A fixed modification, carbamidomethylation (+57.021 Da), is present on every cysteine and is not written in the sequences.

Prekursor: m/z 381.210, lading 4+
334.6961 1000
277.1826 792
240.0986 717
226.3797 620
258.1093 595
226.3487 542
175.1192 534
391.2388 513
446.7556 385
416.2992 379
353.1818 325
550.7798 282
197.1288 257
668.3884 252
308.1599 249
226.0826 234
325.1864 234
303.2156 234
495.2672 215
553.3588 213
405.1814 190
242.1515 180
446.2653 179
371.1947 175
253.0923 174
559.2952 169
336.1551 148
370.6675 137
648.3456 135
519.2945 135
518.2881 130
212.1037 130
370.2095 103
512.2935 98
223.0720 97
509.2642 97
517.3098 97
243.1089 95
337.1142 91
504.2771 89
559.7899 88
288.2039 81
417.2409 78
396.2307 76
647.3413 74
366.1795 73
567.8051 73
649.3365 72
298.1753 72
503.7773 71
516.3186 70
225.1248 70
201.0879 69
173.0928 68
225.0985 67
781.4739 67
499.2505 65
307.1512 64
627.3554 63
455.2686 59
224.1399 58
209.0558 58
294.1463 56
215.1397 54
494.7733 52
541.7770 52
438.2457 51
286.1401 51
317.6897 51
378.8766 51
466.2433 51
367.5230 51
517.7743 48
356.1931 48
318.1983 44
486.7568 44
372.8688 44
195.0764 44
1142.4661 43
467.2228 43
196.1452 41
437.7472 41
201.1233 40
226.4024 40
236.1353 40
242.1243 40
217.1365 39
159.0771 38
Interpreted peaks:
175.1192: y1
225.0985: DH-CO internal
240.0986: b2-H2O
242.1515: QI internal
243.1089: QN internal
253.0923: DH internal
258.1093: b2
277.1826: y4²⁺
303.2156: y2
334.6961: y5²⁺
353.1818: b3-H2O
356.1931: IQN internal
366.1795: LDH internal
370.2095: QIQ internal
371.1947: b3
391.2388: y6²⁺
416.2992: y3
446.2653: y7-H2O²⁺
446.7556: y7-NH3²⁺
455.2686: y7²⁺
499.2505: b4
503.7773: y8-NH3²⁺
504.2771: y8-NH3²⁺ 13C
512.2935: y8²⁺
553.3588: y4
567.8051: y9-NH3²⁺
668.3884: y5
781.4739: y6
ID: EQIQNQLDHLKR (0.99)
Molecular formula: C64H108N22O21; Theoretical neutral mass: 1520.8059 Da; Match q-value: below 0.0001; Protein match: Zinc finger protein RFP (TRIM27, P14373); Neutral mass: 1520.811 Da; Order taken from the database: E1-Q2

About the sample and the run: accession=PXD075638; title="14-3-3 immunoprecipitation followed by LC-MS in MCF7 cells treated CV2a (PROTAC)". Sample species: Homo sapiens. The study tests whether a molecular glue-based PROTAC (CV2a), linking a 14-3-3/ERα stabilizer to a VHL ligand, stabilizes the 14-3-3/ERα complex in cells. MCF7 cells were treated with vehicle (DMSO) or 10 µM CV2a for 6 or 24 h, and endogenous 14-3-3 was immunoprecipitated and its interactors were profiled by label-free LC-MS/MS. Digested with trypsin. Mass spectrometer Orbitrap Exploris 480, fragmentation HCD.